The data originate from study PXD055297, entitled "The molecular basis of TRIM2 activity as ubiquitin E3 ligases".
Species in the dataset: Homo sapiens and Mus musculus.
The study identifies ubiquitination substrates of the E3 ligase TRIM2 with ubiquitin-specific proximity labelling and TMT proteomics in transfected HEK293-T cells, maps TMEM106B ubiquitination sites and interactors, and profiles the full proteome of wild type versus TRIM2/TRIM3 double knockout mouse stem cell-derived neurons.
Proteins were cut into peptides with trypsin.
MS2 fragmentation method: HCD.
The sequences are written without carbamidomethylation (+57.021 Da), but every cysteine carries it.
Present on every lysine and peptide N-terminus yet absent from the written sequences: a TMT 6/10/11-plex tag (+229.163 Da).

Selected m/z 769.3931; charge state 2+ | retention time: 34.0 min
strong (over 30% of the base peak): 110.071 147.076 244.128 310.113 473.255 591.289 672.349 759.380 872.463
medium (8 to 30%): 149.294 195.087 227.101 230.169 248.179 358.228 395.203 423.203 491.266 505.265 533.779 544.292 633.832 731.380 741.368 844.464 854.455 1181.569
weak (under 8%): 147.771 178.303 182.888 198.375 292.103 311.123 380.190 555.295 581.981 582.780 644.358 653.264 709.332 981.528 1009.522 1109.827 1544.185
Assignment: QDAQSLHGDIPQ
Reliability: high
Mods: only the fixed ones
Theoretical neutral mass: 1536.7735 Da
Error: -1.2 ppm
Share of listed intensity explained: 86%
Precursor neutral mass: 1536.772 Da
Specificity: one end was not made by the enzyme
Order taken from the database: none
Fragment assignments: 110.071 -> immonium H; 147.076 -> y(1); 195.087 -> int(HG); 227.101 -> y(2)-NH3; 230.169 -> intact tag; 244.128 -> y(2); 310.113 -> int(HGD); 358.228 -> b(1); 395.203 -> int(SLHG); 473.255 -> b(2); 505.265 -> b(7)²⁺; 533.779 -> b(8)²⁺; 544.292 -> b(3); 582.780 -> b(9)-NH3²⁺; 591.289 -> b(9)²⁺; 644.358 -> a(4); 672.349 -> b(4); 731.380 -> a(5); 741.368 -> b(5)-H2O; 759.380 -> b(5); 844.464 -> a(6); 854.455 -> b(6)-H2O; 872.463 -> b(6); 981.528 -> a(7); 1009.522 -> b(7); 1181.569 -> b(9)